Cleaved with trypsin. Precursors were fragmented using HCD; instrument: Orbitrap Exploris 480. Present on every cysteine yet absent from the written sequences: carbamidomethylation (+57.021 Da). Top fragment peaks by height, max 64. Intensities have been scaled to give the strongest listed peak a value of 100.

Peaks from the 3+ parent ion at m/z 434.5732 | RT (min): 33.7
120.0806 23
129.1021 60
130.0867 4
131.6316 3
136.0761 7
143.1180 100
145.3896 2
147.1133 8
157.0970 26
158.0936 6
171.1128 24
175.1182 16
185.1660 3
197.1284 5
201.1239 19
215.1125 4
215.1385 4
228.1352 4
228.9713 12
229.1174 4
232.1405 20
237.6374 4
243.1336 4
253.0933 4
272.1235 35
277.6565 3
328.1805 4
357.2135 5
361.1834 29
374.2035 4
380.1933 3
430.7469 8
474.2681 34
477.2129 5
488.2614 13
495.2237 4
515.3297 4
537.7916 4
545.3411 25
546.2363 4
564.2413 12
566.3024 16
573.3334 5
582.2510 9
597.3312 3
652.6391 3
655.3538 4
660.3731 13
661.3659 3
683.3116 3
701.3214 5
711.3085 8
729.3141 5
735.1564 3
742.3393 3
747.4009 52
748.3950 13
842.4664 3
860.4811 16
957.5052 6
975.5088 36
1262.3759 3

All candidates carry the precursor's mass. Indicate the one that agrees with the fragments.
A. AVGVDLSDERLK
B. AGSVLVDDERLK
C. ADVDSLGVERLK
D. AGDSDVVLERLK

The answer is A, AVGVDLSDERLK. Matching the b and y ions to the spectrum gives 13 for A, 3 for B, 2 for C and 2 for D.

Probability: 0.99
Matched peaks: y1-H2O 129.1021; y1-NH3 130.0867; a2 143.1180; y1 147.1133; internal VG 157.0970; b2 171.1128; internal LS 201.1239; b3 228.1352; internal DL 229.1174; internal GVD 272.1235; y6++ 374.2035; y7++ 430.7469; y8++ 488.2614; y9++ 537.7916; y4 545.3411; y10++ 566.3024; y5 660.3731; y6 747.4009; y7-H2O 842.4664; y7 860.4811; y8-H2O 957.5052; y8 975.5088